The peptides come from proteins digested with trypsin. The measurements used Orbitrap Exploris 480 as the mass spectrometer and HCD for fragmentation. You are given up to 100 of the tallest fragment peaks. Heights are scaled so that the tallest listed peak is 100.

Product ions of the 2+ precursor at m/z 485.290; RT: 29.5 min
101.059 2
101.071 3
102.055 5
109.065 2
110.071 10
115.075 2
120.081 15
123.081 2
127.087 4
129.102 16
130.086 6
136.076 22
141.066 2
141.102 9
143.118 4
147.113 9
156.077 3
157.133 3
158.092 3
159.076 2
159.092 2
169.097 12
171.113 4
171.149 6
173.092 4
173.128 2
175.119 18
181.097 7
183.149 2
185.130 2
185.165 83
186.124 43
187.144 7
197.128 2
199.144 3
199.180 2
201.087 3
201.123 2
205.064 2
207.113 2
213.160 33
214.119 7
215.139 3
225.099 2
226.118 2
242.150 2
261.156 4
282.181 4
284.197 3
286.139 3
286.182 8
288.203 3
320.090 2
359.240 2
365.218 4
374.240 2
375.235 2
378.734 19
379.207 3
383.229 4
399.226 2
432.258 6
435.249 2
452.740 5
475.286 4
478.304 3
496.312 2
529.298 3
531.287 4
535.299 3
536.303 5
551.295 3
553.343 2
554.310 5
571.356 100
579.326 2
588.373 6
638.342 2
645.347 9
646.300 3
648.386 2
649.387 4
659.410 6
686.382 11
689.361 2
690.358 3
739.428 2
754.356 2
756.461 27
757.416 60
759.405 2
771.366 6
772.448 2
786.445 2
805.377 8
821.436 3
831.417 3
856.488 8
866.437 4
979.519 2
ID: LVADPSLVR
Reliability: 98%
Modifications: none
Formula: C43H76N12O13
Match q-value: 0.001
Measured neutral mass: 968.565 Da
Residues the ladder does not order: P5-V8
Fragment ions: 143.118 is int(VA-CO); 158.092 is y1-NH3; 171.113 is int(VA); 173.128 is int(SL-CO); 175.119 is y1; 185.165 is a2; 201.123 is int(SL); 213.160 is b2; 284.197 is b3; 286.139 is int(VAD); 286.182 is y5^2+; 399.226 is b4; 553.343 is y5-H2O; 571.356 is y5; 686.382 is y6; 757.416 is y7; 856.488 is y8